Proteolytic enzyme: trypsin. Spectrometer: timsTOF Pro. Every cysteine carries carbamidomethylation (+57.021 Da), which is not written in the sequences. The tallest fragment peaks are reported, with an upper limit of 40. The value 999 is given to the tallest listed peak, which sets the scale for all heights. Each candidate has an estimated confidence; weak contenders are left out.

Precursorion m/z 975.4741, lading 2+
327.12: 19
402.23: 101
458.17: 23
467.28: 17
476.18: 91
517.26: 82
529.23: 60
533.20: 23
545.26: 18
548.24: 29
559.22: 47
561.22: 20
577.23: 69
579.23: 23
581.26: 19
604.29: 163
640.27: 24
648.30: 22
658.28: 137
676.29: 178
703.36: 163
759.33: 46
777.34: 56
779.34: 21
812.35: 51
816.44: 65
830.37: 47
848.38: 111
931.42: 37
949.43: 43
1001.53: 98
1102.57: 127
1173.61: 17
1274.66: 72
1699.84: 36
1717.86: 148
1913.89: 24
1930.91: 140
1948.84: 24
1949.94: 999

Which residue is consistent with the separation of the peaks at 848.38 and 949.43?
Between the peaks lies a gap of 101.05, matching threonine (T), for which the residue mass is 101.05.

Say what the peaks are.
402.23 y4
458.17 b4-H2O
476.18 b4
517.26 y5
559.22 b5-H2O
577.23 b5
604.29 y6
648.30 a6
658.28 b6-H2O
676.29 b6
703.36 y7
759.33 b7-H2O
777.34 b7
816.44 y8
830.37 b8-H2O
848.38 b8
931.42 b9-H2O
949.43 b9
1001.53 y10
1102.57 y11
1173.61 y12
1274.66 y13
1699.84 y17-H2O
1717.86 y17
1949.94 prec

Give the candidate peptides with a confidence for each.
- TMQDTVTATGQIVSDPASK (confidence 99%)

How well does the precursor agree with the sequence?
The theoretical value, m/z 975.4779, yields a relative error of -3.9 ppm.

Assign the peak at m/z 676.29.
The peak at m/z 676.29 is assigned to b6, which represents the first 6 residues (TMQDTV), charge 1+.